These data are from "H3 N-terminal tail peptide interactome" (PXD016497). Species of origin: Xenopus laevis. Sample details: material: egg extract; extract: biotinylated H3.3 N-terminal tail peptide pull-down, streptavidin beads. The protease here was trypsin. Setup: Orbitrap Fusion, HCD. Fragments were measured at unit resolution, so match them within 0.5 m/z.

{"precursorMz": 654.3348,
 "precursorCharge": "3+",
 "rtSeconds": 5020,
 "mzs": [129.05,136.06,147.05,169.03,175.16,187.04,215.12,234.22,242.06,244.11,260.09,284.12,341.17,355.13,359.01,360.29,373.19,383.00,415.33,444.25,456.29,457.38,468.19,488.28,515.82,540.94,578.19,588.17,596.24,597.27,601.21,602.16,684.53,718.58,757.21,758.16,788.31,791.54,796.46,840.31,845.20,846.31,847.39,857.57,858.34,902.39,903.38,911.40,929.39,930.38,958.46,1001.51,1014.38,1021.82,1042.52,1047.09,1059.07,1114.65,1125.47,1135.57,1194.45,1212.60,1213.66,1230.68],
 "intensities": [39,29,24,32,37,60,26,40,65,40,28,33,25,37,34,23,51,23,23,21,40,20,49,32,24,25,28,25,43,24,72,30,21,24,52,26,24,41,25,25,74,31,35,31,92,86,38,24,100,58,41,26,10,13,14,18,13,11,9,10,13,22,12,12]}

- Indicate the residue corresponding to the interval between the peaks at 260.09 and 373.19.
  The match is leucine or isoleucine (L/I): gap 113.10, residue mass 113.08.

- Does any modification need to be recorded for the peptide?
  No, nothing to report.

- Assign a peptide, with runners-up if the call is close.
  #1 ASTLSTAVSTLATTGMSFSK - very high, 99%

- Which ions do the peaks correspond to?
  147.05 = y1 +K, 234.22 = y2 +S, 468.19 = y4 +SF, 757.21 = y7 +TGM, 858.34 = y8 +T, 929.39 = y9 +A, 1042.52 = y10 +L, 1230.68 = y12 +ST, 902.39 = y18(2+), 260.09 = b3 +AST, 373.19 = b4 +L, 129.05 = y1-H2O, 840.31 = y8-H2O, 911.40 = y9-H2O, 1125.47 = y11-H2O, 242.06 = b3-H2O, 355.13 = b4-H2O, 758.16 = y7+i, 930.38 = y9+i

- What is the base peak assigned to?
  The signal at m/z 929.39 is annotated y9: the last 9 residues (ATTGMSFSK), charge 1+.

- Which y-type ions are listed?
  y1, y2, y4, y7, y8, y9, y10, y12 and y18.

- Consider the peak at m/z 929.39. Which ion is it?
  m/z 929.39 = y9; the last 9 residues (ATTGMSFSK), charge 1+.